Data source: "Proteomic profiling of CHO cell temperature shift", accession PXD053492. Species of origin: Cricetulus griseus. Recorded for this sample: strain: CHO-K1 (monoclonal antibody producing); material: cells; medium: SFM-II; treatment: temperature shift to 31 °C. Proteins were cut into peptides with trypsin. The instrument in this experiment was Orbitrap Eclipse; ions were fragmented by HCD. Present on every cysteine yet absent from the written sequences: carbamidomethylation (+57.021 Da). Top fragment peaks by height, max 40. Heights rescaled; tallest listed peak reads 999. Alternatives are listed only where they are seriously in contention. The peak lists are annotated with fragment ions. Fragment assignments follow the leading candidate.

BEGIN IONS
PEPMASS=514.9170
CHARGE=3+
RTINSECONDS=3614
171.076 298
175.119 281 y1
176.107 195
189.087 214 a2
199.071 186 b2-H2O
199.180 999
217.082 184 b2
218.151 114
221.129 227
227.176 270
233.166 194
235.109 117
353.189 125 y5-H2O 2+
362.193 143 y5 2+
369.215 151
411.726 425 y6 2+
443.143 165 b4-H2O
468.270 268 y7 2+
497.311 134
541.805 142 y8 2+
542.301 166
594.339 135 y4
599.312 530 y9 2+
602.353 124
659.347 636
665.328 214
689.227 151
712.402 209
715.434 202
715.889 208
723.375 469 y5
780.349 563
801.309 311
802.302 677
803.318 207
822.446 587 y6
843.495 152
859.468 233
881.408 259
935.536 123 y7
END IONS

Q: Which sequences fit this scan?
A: ESEDFIVEQYKR
Conf.: 0.99